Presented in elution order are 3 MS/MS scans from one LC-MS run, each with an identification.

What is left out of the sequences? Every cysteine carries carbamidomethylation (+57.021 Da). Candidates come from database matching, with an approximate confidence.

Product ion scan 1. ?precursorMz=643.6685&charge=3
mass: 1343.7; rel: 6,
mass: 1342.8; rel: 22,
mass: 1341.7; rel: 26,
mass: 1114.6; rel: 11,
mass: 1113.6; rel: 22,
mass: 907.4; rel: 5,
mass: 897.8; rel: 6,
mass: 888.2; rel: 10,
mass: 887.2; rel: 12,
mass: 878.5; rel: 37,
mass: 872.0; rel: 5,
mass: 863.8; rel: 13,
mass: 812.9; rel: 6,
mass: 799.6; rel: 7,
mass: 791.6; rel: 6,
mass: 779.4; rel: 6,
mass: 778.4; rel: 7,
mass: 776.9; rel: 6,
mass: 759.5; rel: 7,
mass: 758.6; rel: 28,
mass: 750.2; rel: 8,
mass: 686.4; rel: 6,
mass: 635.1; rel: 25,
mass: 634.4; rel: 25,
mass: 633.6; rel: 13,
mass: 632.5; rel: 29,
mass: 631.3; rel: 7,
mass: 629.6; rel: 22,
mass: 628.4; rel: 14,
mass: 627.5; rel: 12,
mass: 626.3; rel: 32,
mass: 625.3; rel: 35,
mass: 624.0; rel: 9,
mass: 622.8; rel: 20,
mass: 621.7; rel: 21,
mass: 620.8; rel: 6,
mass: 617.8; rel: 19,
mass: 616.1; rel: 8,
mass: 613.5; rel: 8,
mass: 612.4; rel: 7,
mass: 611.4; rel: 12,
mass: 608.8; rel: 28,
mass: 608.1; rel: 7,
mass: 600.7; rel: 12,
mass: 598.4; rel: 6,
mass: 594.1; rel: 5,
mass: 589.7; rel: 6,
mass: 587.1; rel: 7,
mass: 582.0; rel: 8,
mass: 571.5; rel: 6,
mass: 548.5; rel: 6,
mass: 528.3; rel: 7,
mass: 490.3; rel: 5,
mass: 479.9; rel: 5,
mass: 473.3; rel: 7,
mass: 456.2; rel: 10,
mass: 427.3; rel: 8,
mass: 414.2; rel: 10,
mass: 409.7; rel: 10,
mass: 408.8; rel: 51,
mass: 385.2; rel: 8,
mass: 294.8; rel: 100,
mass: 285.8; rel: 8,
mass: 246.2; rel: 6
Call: VSARPSGNQTDLDGSLRR
Probability correct: 99%
PTMs: none
Theoretical neutral mass: 1927.9824 Da
Backbone bonds with an ion: 6 of 17
Assigned peaks:
mass: 1343.7; rel: 6; assignment: ?,
mass: 1342.8; rel: 22; assignment: b13 13C,
mass: 1341.7; rel: 26; assignment: b13,
mass: 1114.6; rel: 11; assignment: b11 13C,
mass: 1113.6; rel: 22; assignment: b11,
mass: 907.4; rel: 5; assignment: ?,
mass: 897.8; rel: 6; assignment: ?,
mass: 888.2; rel: 10; assignment: ?,
mass: 887.2; rel: 12; assignment: ?,
mass: 878.5; rel: 37; assignment: ?,
mass: 872.0; rel: 5; assignment: y16^2,
mass: 863.8; rel: 13; assignment: ?,
mass: 812.9; rel: 6; assignment: ?,
mass: 799.6; rel: 7; assignment: ?,
mass: 791.6; rel: 6; assignment: ?,
mass: 779.4; rel: 6; assignment: ?,
mass: 778.4; rel: 7; assignment: ?,
mass: 776.9; rel: 6; assignment: ?,
mass: 759.5; rel: 7; assignment: ?,
mass: 758.6; rel: 28; assignment: y14^2,
mass: 750.2; rel: 8; assignment: ?,
mass: 686.4; rel: 6; assignment: y6-17,
mass: 635.1; rel: 25; assignment: ?,
mass: 634.4; rel: 25; assignment: ?,
mass: 633.6; rel: 13; assignment: ?,
mass: 632.5; rel: 29; assignment: ?,
mass: 631.3; rel: 7; assignment: ?,
mass: 629.6; rel: 22; assignment: ?,
mass: 628.4; rel: 14; assignment: ?,
mass: 627.5; rel: 12; assignment: ?,
mass: 626.3; rel: 32; assignment: ?,
mass: 625.3; rel: 35; assignment: ?,
mass: 624.0; rel: 9; assignment: ?,
mass: 622.8; rel: 20; assignment: ?,
mass: 621.7; rel: 21; assignment: ?,
mass: 620.8; rel: 6; assignment: ?,
mass: 617.8; rel: 19; assignment: ?,
mass: 616.1; rel: 8; assignment: ?,
mass: 613.5; rel: 8; assignment: ?,
mass: 612.4; rel: 7; assignment: ?,
mass: 611.4; rel: 12; assignment: ?,
mass: 608.8; rel: 28; assignment: ?,
mass: 608.1; rel: 7; assignment: ?,
mass: 600.7; rel: 12; assignment: ?,
mass: 598.4; rel: 6; assignment: b6,
mass: 594.1; rel: 5; assignment: ?,
mass: 589.7; rel: 6; assignment: ?,
mass: 587.1; rel: 7; assignment: ?,
mass: 582.0; rel: 8; assignment: y16^3,
mass: 571.5; rel: 6; assignment: ?,
mass: 548.5; rel: 6; assignment: ?,
mass: 528.3; rel: 7; assignment: ?,
mass: 490.3; rel: 5; assignment: ?,
mass: 479.9; rel: 5; assignment: ?,
mass: 473.3; rel: 7; assignment: ?,
mass: 456.2; rel: 10; assignment: ?,
mass: 427.3; rel: 8; assignment: y3-17,
mass: 414.2; rel: 10; assignment: b4,
mass: 409.7; rel: 10; assignment: ?,
mass: 408.8; rel: 51; assignment: y7^2,
mass: 385.2; rel: 8; assignment: b8^2,
mass: 294.8; rel: 100; assignment: y5^2,
mass: 285.8; rel: 8; assignment: ?,
mass: 246.2; rel: 6; assignment: ?

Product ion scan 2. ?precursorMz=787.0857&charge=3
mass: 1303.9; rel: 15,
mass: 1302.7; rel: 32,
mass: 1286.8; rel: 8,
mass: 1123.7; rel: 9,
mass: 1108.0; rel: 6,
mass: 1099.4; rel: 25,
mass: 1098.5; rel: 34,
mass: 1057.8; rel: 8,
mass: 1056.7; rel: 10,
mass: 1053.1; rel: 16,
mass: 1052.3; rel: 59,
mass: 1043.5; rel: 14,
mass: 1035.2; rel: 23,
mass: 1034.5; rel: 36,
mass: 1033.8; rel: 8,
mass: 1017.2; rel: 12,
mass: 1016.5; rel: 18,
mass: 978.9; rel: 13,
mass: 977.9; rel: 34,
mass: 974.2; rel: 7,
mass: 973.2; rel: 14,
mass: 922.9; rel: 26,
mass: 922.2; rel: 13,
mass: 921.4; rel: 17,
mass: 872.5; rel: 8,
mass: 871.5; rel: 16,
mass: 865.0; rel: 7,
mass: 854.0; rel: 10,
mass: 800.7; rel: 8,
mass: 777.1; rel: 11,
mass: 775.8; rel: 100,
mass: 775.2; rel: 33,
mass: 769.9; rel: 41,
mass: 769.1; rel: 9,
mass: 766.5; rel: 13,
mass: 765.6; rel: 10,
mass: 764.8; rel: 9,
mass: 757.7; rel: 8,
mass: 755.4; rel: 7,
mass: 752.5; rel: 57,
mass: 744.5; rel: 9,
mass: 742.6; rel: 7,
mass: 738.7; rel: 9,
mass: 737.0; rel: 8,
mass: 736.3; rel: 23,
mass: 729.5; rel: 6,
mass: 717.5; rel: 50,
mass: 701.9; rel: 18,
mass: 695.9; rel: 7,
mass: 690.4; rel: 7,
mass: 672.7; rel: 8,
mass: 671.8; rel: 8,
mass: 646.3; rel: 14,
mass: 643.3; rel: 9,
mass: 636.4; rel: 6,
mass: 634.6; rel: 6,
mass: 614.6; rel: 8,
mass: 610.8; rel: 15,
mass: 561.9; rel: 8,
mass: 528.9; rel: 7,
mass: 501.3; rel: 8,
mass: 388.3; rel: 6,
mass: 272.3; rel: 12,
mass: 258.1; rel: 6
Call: QKASTHETWAYGKEQILLQK
Probability correct: 99%
PTMs: none
Theoretical neutral mass: 2358.2332 Da
Backbone bonds with an ion: 12 of 19
Assigned peaks:
mass: 1303.9; rel: 15; assignment: ?,
mass: 1302.7; rel: 32; assignment: ?,
mass: 1286.8; rel: 8; assignment: ?,
mass: 1123.7; rel: 9; assignment: ?,
mass: 1108.0; rel: 6; assignment: ?,
mass: 1099.4; rel: 25; assignment: ?,
mass: 1098.5; rel: 34; assignment: b19-18^2 or b19-17^2,
mass: 1057.8; rel: 8; assignment: y9 13C,
mass: 1056.7; rel: 10; assignment: y9,
mass: 1053.1; rel: 16; assignment: ?,
mass: 1052.3; rel: 59; assignment: y18^2,
mass: 1043.5; rel: 14; assignment: ?,
mass: 1035.2; rel: 23; assignment: ?,
mass: 1034.5; rel: 36; assignment: b18-18^2 or b18-17^2,
mass: 1033.8; rel: 8; assignment: ?,
mass: 1017.2; rel: 12; assignment: ?,
mass: 1016.5; rel: 18; assignment: y17^2,
mass: 978.9; rel: 13; assignment: ?,
mass: 977.9; rel: 34; assignment: ?,
mass: 974.2; rel: 7; assignment: ?,
mass: 973.2; rel: 14; assignment: y16^2,
mass: 922.9; rel: 26; assignment: y15^2,
mass: 922.2; rel: 13; assignment: ?,
mass: 921.4; rel: 17; assignment: ?,
mass: 872.5; rel: 8; assignment: y7 13C,
mass: 871.5; rel: 16; assignment: y7,
mass: 865.0; rel: 7; assignment: ?,
mass: 854.0; rel: 10; assignment: y14^2,
mass: 800.7; rel: 8; assignment: ?,
mass: 777.1; rel: 11; assignment: ?,
mass: 775.8; rel: 100; assignment: ?,
mass: 775.2; rel: 33; assignment: ?,
mass: 769.9; rel: 41; assignment: ?,
mass: 769.1; rel: 9; assignment: ?,
mass: 766.5; rel: 13; assignment: ?,
mass: 765.6; rel: 10; assignment: ?,
mass: 764.8; rel: 9; assignment: ?,
mass: 757.7; rel: 8; assignment: ?,
mass: 755.4; rel: 7; assignment: ?,
mass: 752.5; rel: 57; assignment: ?,
mass: 744.5; rel: 9; assignment: ?,
mass: 742.6; rel: 7; assignment: y6,
mass: 738.7; rel: 9; assignment: ?,
mass: 737.0; rel: 8; assignment: ?,
mass: 736.3; rel: 23; assignment: ?,
mass: 729.5; rel: 6; assignment: ?,
mass: 717.5; rel: 50; assignment: ?,
mass: 701.9; rel: 18; assignment: y18^3,
mass: 695.9; rel: 7; assignment: ?,
mass: 690.4; rel: 7; assignment: ?,
mass: 672.7; rel: 8; assignment: ?,
mass: 671.8; rel: 8; assignment: b12-18^2,
mass: 646.3; rel: 14; assignment: y11^2,
mass: 643.3; rel: 9; assignment: b11-18^2 or y16-18^3,
mass: 636.4; rel: 6; assignment: b6-17,
mass: 634.6; rel: 6; assignment: ?,
mass: 614.6; rel: 8; assignment: ?,
mass: 610.8; rel: 15; assignment: y10^2,
mass: 561.9; rel: 8; assignment: b10-18^2,
mass: 528.9; rel: 7; assignment: y9^2,
mass: 501.3; rel: 8; assignment: y4,
mass: 388.3; rel: 6; assignment: y3,
mass: 272.3; rel: 12; assignment: ?,
mass: 258.1; rel: 6; assignment: y2-17

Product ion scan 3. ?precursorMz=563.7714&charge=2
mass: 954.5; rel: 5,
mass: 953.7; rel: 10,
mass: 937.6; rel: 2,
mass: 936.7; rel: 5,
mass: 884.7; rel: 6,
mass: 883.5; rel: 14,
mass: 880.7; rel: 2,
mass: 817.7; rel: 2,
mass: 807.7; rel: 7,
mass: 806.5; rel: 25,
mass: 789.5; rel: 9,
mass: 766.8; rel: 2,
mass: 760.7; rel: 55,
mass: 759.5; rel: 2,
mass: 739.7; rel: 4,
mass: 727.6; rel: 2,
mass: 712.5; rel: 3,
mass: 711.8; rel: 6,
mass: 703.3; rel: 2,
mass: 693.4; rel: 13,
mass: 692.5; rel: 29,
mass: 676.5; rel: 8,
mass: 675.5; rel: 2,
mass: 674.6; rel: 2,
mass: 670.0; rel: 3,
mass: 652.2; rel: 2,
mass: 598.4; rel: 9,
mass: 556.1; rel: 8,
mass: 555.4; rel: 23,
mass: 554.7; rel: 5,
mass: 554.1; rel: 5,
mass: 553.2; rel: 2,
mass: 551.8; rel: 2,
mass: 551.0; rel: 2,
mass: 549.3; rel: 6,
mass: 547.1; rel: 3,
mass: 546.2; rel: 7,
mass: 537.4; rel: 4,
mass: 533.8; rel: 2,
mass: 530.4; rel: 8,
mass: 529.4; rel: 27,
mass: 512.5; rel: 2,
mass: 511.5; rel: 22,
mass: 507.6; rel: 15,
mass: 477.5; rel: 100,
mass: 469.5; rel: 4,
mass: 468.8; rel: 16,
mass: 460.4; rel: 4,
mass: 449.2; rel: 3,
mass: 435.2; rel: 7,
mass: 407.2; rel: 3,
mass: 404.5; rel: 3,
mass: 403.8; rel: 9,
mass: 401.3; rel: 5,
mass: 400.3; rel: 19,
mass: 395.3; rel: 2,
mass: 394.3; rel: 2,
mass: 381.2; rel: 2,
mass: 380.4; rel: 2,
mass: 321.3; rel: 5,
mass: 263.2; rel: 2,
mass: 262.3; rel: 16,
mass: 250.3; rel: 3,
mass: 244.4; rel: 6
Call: [+42.0106]-MFNYERPK
Probability correct: 99%
PTMs: acetylation on the N-terminus
Theoretical neutral mass: 1125.5277 Da
Backbone bonds with an ion: 6 of 7
Assigned peaks:
mass: 954.5; rel: 5; assignment: ?,
mass: 953.7; rel: 10; assignment: y7,
mass: 937.6; rel: 2; assignment: ?,
mass: 936.7; rel: 5; assignment: ?,
mass: 884.7; rel: 6; assignment: ?,
mass: 883.5; rel: 14; assignment: b6,
mass: 880.7; rel: 2; assignment: ?,
mass: 817.7; rel: 2; assignment: ?,
mass: 807.7; rel: 7; assignment: ?,
mass: 806.5; rel: 25; assignment: y6,
mass: 789.5; rel: 9; assignment: y6-17,
mass: 766.8; rel: 2; assignment: ?,
mass: 760.7; rel: 55; assignment: ?,
mass: 759.5; rel: 2; assignment: ?,
mass: 739.7; rel: 4; assignment: ?,
mass: 727.6; rel: 2; assignment: ?,
mass: 712.5; rel: 3; assignment: ?,
mass: 711.8; rel: 6; assignment: ?,
mass: 703.3; rel: 2; assignment: ?,
mass: 693.4; rel: 13; assignment: y5 13C,
mass: 692.5; rel: 29; assignment: y5,
mass: 676.5; rel: 8; assignment: ?,
mass: 675.5; rel: 2; assignment: ?,
mass: 674.6; rel: 2; assignment: ?,
mass: 670.0; rel: 3; assignment: ?,
mass: 652.2; rel: 2; assignment: ?,
mass: 598.4; rel: 9; assignment: b4,
mass: 556.1; rel: 8; assignment: ?,
mass: 555.4; rel: 23; assignment: ?,
mass: 554.7; rel: 5; assignment: ?,
mass: 554.1; rel: 5; assignment: ?,
mass: 553.2; rel: 2; assignment: ?,
mass: 551.8; rel: 2; assignment: ?,
mass: 551.0; rel: 2; assignment: ?,
mass: 549.3; rel: 6; assignment: ?,
mass: 547.1; rel: 3; assignment: ?,
mass: 546.2; rel: 7; assignment: ?,
mass: 537.4; rel: 4; assignment: ?,
mass: 533.8; rel: 2; assignment: ?,
mass: 530.4; rel: 8; assignment: y4 13C,
mass: 529.4; rel: 27; assignment: y4,
mass: 512.5; rel: 2; assignment: y4-18 13C,
mass: 511.5; rel: 22; assignment: y4-18,
mass: 507.6; rel: 15; assignment: ?,
mass: 477.5; rel: 100; assignment: y7^2,
mass: 469.5; rel: 4; assignment: ?,
mass: 468.8; rel: 16; assignment: ?,
mass: 460.4; rel: 4; assignment: ?,
mass: 449.2; rel: 3; assignment: ?,
mass: 435.2; rel: 7; assignment: b3,
mass: 407.2; rel: 3; assignment: a3,
mass: 404.5; rel: 3; assignment: ?,
mass: 403.8; rel: 9; assignment: y6^2,
mass: 401.3; rel: 5; assignment: y3 13C,
mass: 400.3; rel: 19; assignment: y3,
mass: 395.3; rel: 2; assignment: ?,
mass: 394.3; rel: 2; assignment: ?,
mass: 381.2; rel: 2; assignment: ?,
mass: 380.4; rel: 2; assignment: ?,
mass: 321.3; rel: 5; assignment: b2,
mass: 263.2; rel: 2; assignment: ?,
mass: 262.3; rel: 16; assignment: ?,
mass: 250.3; rel: 3; assignment: ?,
mass: 244.4; rel: 6; assignment: y2

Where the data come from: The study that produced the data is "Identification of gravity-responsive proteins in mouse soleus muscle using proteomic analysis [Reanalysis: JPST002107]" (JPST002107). The sample material stems from Mus musculus. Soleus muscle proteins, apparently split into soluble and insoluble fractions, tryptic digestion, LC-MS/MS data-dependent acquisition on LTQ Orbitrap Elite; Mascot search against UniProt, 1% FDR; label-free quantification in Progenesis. Digestion of the proteins employed trypsin. The peptides were measured on LTQ Orbitrap Elite. Low-resolution MS/MS; allow 0.5 m/z on fragment masses.